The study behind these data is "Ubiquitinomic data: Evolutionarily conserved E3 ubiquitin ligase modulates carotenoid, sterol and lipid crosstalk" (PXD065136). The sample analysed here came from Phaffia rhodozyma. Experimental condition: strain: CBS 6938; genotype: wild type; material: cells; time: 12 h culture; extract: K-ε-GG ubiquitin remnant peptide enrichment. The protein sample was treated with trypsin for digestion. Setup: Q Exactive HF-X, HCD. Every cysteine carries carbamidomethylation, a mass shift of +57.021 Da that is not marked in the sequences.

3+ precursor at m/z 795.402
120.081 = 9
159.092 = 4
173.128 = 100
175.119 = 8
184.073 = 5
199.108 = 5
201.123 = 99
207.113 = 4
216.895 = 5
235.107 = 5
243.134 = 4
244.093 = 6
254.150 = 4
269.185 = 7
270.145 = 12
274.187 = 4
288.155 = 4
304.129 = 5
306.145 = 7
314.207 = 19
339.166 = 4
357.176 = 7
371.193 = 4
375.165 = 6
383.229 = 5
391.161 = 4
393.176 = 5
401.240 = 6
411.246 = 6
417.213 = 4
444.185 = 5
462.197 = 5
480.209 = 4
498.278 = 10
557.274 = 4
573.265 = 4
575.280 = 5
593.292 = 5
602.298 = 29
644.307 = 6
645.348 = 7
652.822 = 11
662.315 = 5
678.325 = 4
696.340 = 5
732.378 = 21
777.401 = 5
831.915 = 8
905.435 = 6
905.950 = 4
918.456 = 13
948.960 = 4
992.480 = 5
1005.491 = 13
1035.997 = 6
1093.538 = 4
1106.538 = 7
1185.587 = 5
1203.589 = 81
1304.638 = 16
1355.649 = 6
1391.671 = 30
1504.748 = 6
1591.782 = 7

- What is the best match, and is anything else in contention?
    SLLSSSFASLSTPTSWSFSHVR | firm, 99%

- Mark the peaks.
  imm(F) (120.081); imm(W) (159.092); a2 (173.128); y1 (175.119); int. TP (199.108); b2 (201.123); int. SF-CO (207.113); int. SF (235.107); int. LSS-H2O (270.145); y2 (274.187); int. LSS (288.155); int. SFA (306.145); b3 (314.207); int. TSW (375.165); b4-H2O (383.229); int. SSFA (393.176); b4 (401.240); y3 (411.246); int. TSWS (462.197); y4 (498.278); y10-H2O++ (593.292); y10++ (602.298); y11-NH3++ (644.307); y5 (645.348); y11++ (652.822); y12++ (696.340); y6 (732.378); y15++ (831.915); y7 (918.456); y17++ (948.960); y18++ (992.480); y8 (1005.491); y19++ (1035.997); y9 (1106.538); y10-H2O (1185.587); y10 (1203.589); y11 (1304.638); y12 (1391.671); y13 (1504.748); y14 (1591.782)

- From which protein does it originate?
  Phospho-2-dehydro-3-deoxyheptonate aldolase (A0A0F7SSA5), residues 171 to 192.

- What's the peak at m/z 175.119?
  At m/z 175.119 the ion is y1, which denotes the last residue (R), charge 1+.